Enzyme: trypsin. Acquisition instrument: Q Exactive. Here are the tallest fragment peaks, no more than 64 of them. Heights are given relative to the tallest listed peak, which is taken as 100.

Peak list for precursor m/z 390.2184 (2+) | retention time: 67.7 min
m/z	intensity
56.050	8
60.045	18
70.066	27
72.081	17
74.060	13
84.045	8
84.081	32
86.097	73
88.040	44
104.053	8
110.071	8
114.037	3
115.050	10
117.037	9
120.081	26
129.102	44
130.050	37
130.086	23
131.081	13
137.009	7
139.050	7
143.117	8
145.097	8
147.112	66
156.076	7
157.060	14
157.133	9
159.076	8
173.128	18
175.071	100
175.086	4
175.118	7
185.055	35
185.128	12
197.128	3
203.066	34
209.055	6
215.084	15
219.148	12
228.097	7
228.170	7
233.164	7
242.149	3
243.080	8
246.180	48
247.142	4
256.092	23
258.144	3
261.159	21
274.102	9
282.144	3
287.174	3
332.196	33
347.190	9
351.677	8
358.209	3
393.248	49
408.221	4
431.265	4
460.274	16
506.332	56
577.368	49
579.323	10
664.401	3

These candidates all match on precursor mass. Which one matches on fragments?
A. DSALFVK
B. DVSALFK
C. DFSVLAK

Select A (DSALFVK). A count of matched b and y ions gives 8 for A, 2 for B and 2 for C.

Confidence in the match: 0.99
Assignments:
147.112,y1 +K
246.180,y2 +V
393.248,y3 +F
506.332,y4 +L
577.368,y5 +A
664.401,y6 +S
203.066,b2 +DS
274.102,b3 +A
129.102,y1-H2O
130.086,y1-NH3
228.170,y2-H2O
185.055,b2-H2O
256.092,b3-H2O
88.040,a1
175.071,a2
131.081,int(SA-CO)
157.133,int(AL-CO)
159.076,int(SA)
185.128,int(AL)
219.148,int(FV-CO)
233.164,int(LF-CO)
247.142,int(FV)
261.159,int(LF)
332.196,int(ALF)
431.265,int(ALFV)
60.045,imm(S)
72.081,imm(V)
84.081,imm(K-NH3)
86.097,imm(L/I)
120.081,imm(F)